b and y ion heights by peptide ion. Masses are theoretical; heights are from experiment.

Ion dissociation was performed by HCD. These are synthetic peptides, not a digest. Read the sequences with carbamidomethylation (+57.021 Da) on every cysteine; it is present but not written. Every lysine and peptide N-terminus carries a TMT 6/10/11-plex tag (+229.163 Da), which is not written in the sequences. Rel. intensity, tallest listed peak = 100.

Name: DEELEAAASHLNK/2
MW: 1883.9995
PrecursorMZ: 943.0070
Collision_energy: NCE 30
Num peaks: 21
345.197 100 b(1)
376.276 84 y(1)
474.240 36 b(2)
490.319 80 y(2)
603.282 65 b(3)
603.403 64 y(3)
716.366 37 b(4)
740.462 42 y(4)
827.494 50 y(5)
845.409 73 b(5)
898.531 57 y(6)
916.446 63 b(6)
969.568 46 y(7)
987.483 55 b(7)
1040.605 44 y(8)
1058.520 45 b(8)
1145.552 32 b(9)
1169.648 33 y(9)
1411.774 15 y(11)
1509.738 10 b(12)
1540.817 16 y(12)

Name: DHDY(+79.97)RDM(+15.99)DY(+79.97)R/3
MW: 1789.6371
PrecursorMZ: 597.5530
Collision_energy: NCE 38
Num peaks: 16
175.119 15 y(1)
241.632 3 b(2)++
299.145 6 b(3)++
345.197 30 b(1)
418.149 100 y(2)
420.660 4 b(4)++
482.256 8 b(2)
498.711 5 b(5)++
533.176 6 y(3)
556.224 18 b(6)++
597.283 90 b(3)
597.688 13 y(7)++
680.211 2 y(4)
687.255 13 b(8)++
723.731 4 y(9)++
795.238 2 y(5)

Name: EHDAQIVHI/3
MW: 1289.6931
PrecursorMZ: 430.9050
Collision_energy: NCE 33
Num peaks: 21
132.102 5 y(1)
248.639 40 b(2)++
269.161 46 y(2)
306.153 74 b(3)++
341.672 25 b(4)++
359.213 24 b(1)
368.229 11 y(3)
405.701 100 b(5)++
462.243 19 b(6)++
481.313 6 y(4)
496.272 15 b(2)
511.777 2 b(7)++
580.307 1 b(8)++
609.372 3 y(5)
611.299 12 b(3)
680.409 3 y(6)
682.336 14 b(4)
795.436 2 y(7)
810.394 13 b(5)
923.478 5 b(6)
1022.547 3 b(7)

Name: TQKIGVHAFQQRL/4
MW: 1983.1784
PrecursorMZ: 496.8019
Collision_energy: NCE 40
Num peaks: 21
132.102 2 y(1)
288.203 2 y(2)
331.218 2 b(1)
346.198 1 y(5)++
408.261 7 b(7)+++
408.771 26 b(3)++
416.262 6 y(3)
431.940 2 b(8)+++
450.246 4 y(7)++
459.276 3 b(2)
465.313 10 b(4)++
493.824 100 b(5)++
528.291 1 y(9)++
543.358 65 b(6)++
544.320 13 y(4)
611.887 5 b(7)++
647.406 1 b(8)++
691.389 24 y(5)
762.426 25 y(6)
899.485 3 y(7)
1055.574 1 y(9)

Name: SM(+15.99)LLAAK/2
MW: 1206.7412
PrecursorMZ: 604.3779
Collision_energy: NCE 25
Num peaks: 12
317.202 53 b(1)
376.276 75 y(1)
447.313 74 y(2)
464.238 33 b(2)
518.350 100 y(3)
577.322 42 b(3)
631.434 76 y(4)
690.406 71 b(4)
744.518 36 y(5)
761.443 54 b(5)
832.480 35 b(6)
891.553 25 y(6)

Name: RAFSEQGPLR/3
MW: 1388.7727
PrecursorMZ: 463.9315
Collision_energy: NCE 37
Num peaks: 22
175.119 85 y(1)
193.132 7 y(3)++
193.639 15 b(1)++
229.158 7 b(2)++
288.203 9 y(2)
302.692 4 b(3)++
346.208 7 b(4)++
385.256 15 y(3)
410.729 28 b(5)++
442.277 52 y(4)
474.759 28 b(6)++
502.762 4 y(9)++
503.269 100 b(7)++
551.796 15 b(8)++
570.336 30 y(5)
608.338 15 b(9)++
699.378 11 y(6)
786.410 13 y(7)
820.451 7 b(5)
933.479 4 y(8)
1004.516 7 y(9)
1005.531 15 b(7)

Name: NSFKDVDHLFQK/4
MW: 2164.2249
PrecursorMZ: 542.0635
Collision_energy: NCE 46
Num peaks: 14
344.213 14 b(1)
376.276 54 y(1)
431.245 14 b(2)
467.922 2 b(8)+++
468.289 11 b(4)++
504.334 39 y(2)
525.803 75 b(5)++
575.337 9 b(6)++
578.314 7 b(3)
632.851 100 b(7)++
651.403 45 y(3)
701.380 3 b(8)++
764.487 8 y(4)
895.486 7 b(11)++